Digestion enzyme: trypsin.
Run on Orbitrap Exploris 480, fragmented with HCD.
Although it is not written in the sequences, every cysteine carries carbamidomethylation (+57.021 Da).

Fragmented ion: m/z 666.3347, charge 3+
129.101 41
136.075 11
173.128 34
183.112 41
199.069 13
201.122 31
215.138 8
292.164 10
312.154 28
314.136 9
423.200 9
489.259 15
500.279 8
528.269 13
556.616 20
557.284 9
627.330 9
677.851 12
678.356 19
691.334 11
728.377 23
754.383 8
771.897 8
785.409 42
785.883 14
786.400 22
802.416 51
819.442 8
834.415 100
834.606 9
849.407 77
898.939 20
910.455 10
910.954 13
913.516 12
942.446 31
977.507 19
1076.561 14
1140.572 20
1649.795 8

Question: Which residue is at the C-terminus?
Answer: Arginine, R.

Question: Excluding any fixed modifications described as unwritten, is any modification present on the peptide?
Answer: Yes, modified as follows: oxidation on M16.

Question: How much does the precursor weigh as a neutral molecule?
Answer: (m/z − 1.00728) × 3 = 1995.982 Da.

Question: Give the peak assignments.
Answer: 423.200 [y(3)], 849.407 [y(7)], 977.507 [y(8)], 489.259 [y(8)++], 1140.572 [y(9)], 627.330 [y(10)++], 677.851 [y(11)++], 728.377 [y(12)++], 785.883 [y(13)++], 834.415 [y(14)++], 556.616 [y(14)+++], 898.939 [y(15)++], 942.446 [y(16)++], 201.122 [b(2)], 785.409 [y(7)-CH4SO], 1649.795 [y(14)-H2O], 802.416 [y(14)-CH4SO++], 910.455 [y(16)-CH4SO++], 183.112 [b(2)-H2O], 312.154 [b(3)-H2O], 173.128 [a(2)], 215.138 [int TL], 292.164 [int YK], 314.136 [int SEP], 136.075 [immonium Y], 678.356 [y(11)++ isotope], 910.954 [y(16)-CH4SO++ isotope]

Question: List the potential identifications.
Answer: LSEPDTTLYKPSLETM[Oxidation]R
Assignment confidence: 99%